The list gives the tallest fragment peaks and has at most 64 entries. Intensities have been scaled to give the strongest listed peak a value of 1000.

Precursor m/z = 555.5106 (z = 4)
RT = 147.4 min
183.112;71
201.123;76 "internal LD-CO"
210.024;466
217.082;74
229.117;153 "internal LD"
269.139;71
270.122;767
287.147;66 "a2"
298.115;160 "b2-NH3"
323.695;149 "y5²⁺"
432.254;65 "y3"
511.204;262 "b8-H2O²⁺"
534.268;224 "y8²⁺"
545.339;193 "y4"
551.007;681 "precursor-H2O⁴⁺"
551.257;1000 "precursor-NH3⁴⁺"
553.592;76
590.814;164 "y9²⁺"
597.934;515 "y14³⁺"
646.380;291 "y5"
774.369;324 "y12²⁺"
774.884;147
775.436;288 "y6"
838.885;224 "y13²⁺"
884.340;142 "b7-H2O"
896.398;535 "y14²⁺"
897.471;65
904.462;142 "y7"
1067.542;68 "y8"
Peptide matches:
#1 QWLDEDDHLYEETLREK 0.99
Calculated monoisotopic mass: 2218.0178 Da
Error: -2.0 ppm
Explained intensity: 77%
Bonds covered: 10 of 16
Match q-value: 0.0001
Protein match: Protein translocase subunit SecA (secA, Q88N69)
Taxon: Pseudomonas putida

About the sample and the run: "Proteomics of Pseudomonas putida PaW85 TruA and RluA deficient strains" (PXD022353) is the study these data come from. The sample material stems from Pseudomonas putida KT2440. enzyme=trypsin. The instrument used was LTQ Orbitrap XL.